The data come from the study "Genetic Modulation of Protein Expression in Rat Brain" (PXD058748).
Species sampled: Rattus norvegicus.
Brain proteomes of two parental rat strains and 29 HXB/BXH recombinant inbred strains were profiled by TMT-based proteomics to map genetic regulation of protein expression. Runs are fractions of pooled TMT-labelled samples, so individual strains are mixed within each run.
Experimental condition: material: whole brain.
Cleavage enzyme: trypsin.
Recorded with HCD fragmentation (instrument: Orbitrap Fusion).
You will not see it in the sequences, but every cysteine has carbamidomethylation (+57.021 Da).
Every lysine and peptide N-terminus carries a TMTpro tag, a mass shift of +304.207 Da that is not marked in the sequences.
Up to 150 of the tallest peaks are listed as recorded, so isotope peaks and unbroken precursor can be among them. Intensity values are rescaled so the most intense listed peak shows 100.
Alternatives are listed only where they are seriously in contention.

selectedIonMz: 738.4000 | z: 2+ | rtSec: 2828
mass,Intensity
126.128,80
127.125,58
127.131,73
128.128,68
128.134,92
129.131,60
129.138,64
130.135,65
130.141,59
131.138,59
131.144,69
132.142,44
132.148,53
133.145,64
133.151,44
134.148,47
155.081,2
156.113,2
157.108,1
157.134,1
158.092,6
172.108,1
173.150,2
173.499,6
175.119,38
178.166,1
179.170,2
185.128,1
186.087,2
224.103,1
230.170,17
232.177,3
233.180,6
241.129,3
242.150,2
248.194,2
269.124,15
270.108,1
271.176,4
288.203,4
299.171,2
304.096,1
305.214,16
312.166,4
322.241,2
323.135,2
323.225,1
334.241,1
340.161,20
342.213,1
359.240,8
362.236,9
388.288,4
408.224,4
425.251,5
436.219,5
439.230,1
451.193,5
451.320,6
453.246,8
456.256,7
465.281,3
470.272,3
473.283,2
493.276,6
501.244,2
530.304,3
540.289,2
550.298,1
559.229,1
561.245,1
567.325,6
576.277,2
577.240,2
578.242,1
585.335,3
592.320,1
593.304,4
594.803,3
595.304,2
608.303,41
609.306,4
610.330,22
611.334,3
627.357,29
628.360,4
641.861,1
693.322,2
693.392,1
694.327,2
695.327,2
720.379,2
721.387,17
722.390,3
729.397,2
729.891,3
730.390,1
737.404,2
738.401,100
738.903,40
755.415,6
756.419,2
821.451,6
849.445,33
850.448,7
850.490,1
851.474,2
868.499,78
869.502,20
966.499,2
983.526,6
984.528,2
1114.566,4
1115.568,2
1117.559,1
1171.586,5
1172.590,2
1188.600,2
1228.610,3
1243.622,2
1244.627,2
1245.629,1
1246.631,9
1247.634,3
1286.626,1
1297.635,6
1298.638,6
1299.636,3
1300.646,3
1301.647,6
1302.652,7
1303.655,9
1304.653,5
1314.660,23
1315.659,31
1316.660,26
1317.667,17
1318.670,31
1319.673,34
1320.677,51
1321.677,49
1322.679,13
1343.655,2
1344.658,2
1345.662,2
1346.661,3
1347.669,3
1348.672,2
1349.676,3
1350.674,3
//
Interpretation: GMDLQPGNALR
Est. probability: 99%
Modifications: only the fixed ones; Monoisotopic mass: 1474.7887 Da; Mass error: -2.2 ppm; Explained intensity: 76%; Backbone bonds with an ion: 10 of 10; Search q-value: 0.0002; From protein: Leucine rich repeat containing 47 (Lrrc47, F1LT49); Residues: 362-372; Organism: Rattus norvegicus; Precursor neutral mass: 1474.785 Da
Labelled peaks: 126.128 = reporter, 127.125 = reporter, 127.131 = reporter, 128.128 = reporter, 128.134 = reporter, 129.131 = reporter, 129.138 = reporter, 130.135 = reporter, 130.141 = reporter, 131.138 = reporter, 131.144 = reporter, 132.142 = reporter, 132.148 = reporter, 133.145 = reporter, 133.151 = reporter, 134.148 = reporter, 155.081 = int. PG, 157.108 = y1-H2O, 157.134 = int. AL-CO, 158.092 = y1-NH3, 175.119 = y1, 185.128 = int. AL, 186.087 = int. NA, 242.150 = int. LQ, 269.124 = int. PGN, 271.176 = y2-NH3, 288.203 = y2, 299.171 = int. NAL, 305.214 = cleaved tag, 334.241 = a1, 340.161 = int. PGNA, 342.213 = y3-NH3, 359.240 = y3, 362.236 = b1, 453.246 = int. PGNAL, 456.256 = y4-NH3, 465.281 = a2, 473.283 = y4, 493.276 = b2, 530.304 = y5, 608.303 = b3, 609.306 = b3 13C, 610.330 = y6-NH3, 611.334 = y6-NH3 13C, 627.357 = y6, 628.360 = y6 13C, 693.392 = a4, 721.387 = b4, 722.390 = b4 13C, 729.397 = precursor-H2O++, 729.891 = precursor-NH3++, 730.390 = precursor-NH3++ 13C, 738.401 = precursor++, 738.903 = precursor++ 13C, 755.415 = y7, 756.419 = y7 13C, 821.451 = a5, 849.445 = b5, 850.448 = b5 13C, 851.474 = y8-NH3, 868.499 = y8, 869.502 = y8 13C, 966.499 = y9-NH3, 983.526 = y9, 984.528 = y9 13C, 1114.566 = y10, 1115.568 = y10 13C, 1117.559 = b8, 1188.600 = b9